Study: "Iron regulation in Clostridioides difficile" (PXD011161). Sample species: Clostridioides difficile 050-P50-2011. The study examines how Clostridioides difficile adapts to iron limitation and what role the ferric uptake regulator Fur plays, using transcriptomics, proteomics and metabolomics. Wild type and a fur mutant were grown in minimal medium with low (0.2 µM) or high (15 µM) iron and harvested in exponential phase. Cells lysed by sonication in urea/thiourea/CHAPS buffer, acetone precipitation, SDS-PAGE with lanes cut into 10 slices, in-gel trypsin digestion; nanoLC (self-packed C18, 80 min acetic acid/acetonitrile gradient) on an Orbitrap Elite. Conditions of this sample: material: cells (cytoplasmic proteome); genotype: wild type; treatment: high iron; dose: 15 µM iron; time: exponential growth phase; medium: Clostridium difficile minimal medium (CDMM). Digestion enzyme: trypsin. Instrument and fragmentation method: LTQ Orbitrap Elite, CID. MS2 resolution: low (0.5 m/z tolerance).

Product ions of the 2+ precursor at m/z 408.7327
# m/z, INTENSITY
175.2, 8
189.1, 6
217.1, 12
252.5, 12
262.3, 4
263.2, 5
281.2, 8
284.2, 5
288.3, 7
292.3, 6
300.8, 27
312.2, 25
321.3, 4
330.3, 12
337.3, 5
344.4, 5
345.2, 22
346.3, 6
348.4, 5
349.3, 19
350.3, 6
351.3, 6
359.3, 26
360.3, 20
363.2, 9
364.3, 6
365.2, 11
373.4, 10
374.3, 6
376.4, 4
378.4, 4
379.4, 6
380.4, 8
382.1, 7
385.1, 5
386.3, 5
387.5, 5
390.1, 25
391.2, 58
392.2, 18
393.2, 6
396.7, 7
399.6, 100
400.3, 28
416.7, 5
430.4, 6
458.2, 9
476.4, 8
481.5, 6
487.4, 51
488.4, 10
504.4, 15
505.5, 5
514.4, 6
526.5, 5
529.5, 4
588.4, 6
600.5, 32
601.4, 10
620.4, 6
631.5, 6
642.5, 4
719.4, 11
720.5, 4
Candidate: DTIQALR - 0.99
Chemical formula: C34H61N11O12
Theoretical neutral mass: 815.4501 Da
Precursor error: +0.9 ppm
Share of listed intensity explained: 43%
Measured neutral mass: 815.451 Da
Order not shown by the fragments: D1-T2
Labelled peaks: 399.6 -> parent-18^2; 487.4 -> y4; 600.5 -> y5; 300.8 -> y5^2; 359.3 -> y3; 312.2 -> b3-18; 217.1 -> b2; 330.3 -> b3; 488.4 -> y4+i; 601.4 -> y5+i; 458.2 -> b4; 175.2 -> y1; 288.3 -> y2; 189.1 -> a2; 642.5 -> b6